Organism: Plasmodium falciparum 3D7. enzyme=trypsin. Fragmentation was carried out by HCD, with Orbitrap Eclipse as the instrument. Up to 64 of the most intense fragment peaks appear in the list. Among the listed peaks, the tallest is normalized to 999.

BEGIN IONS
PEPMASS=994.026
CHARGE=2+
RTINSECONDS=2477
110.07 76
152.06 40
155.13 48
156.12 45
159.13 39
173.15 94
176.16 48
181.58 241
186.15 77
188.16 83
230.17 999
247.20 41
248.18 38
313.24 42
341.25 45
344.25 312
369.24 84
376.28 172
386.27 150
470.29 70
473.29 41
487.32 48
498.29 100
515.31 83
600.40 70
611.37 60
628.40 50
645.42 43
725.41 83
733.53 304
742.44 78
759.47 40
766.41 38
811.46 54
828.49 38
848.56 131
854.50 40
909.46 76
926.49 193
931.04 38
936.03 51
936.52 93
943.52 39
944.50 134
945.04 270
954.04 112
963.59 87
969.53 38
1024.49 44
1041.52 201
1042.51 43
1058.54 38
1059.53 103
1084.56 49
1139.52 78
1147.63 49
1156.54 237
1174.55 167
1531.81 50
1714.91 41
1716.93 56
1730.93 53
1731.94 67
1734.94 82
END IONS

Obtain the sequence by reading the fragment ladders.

The 2+ precursor at m/z 994.026 corresponds to a neutral mass of 1986.037 Da.

y ladder, starting at 19.018 for water plus a proton, read from the C-terminus:
y1 376.28: +357.26 = K(+229.16)
y2 733.53: +357.25 = K(+229.16)
y3 848.56: +115.03 = D
y4 963.59: +115.03 = D
Last y ion to whole peptide (MH+): 1023.45 = a gap that this step does not resolve

b series from the N-terminal end, starting value H+ (1.007):
b1 386.27: +385.26 = R with the terminal +229.16
b2 515.31: +129.04 = E
b3 628.40: +113.09 = L/I
b4 742.44: +114.04 = N

From b 742.44, y 963.59 and the neutral mass: 282.02 = a gap that this step does not resolve

The steps fix [+229.1629]-RELN[282.02 Da]DDK[+229.1629]K[+229.1629], where a mass stands for residues that they leave open. L = Leu or Ile.

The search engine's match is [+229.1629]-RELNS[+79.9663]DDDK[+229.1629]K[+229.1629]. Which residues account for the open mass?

282.02: S[+79.9663]D, 282.025 by calculation
Whole peptide: calculated 1986.039 Da, measured 1986.037.

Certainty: very high
Assignments: 376.28 y1; 733.53 y2; 848.56 y3; 963.59 y4; 386.27 b1; 515.31 b2; 628.40 b3; 742.44 b4; 1147.63 y6-H3PO4; 498.29 b2-NH3; 611.37 b3-NH3; 725.41 b4-NH3; 811.46 b5-H3PO4; 926.49 b6-H3PO4; 1041.52 b7-H3PO4; 1156.54 b8-H3PO4; 487.32 a2; 600.40 a3; 945.04 prec-H3PO4++; 230.17 cleaved tag